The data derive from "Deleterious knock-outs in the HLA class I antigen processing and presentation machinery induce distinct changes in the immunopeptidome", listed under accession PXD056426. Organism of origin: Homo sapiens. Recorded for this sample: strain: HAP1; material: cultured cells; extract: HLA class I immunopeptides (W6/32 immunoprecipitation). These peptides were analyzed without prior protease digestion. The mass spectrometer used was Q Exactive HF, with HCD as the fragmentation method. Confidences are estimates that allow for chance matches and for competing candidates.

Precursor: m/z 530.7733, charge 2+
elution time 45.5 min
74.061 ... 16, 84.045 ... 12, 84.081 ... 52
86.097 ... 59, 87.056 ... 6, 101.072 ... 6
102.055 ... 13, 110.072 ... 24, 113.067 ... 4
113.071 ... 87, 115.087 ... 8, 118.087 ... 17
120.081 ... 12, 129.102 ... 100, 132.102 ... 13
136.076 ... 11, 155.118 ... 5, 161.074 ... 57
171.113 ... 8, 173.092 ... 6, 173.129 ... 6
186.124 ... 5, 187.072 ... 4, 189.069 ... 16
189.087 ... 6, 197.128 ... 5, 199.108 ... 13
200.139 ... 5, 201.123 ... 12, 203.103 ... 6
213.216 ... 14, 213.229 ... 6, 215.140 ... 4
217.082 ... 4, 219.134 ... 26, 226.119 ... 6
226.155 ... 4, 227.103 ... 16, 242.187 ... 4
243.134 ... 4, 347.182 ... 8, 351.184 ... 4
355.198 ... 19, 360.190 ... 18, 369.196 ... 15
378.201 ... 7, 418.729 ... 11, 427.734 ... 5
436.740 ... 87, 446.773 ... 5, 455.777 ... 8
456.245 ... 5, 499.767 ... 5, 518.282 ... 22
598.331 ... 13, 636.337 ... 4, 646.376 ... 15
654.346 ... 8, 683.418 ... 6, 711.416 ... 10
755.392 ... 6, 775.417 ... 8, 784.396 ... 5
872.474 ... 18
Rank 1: GMPEKPTTTV
Match confidence: 0.99
Mods: none
Molecular formula: C45H77N11O16S
Calculated monoisotopic mass: 1059.5270 Da
Error: +4.7 ppm
From protein: DNA mismatch repair protein Msh2 (MSH2, P43246)
Residues: 25-34
Neutral mass: 1059.532 Da
Assigned peaks:
y8(2+)	436.740
a2	161.074
imm K-NH3	84.081
y2	219.134
y5	518.282
int PEK	355.198
y8	872.474
y1	118.087
imm T	74.061
b2	189.069
y6	646.376
imm E	102.055
y2-H2O	201.123
imm E-H2O	84.045
y7	775.417
int PEKPTT	654.346
y8-H2O(2+)	427.734
int EKPT	456.245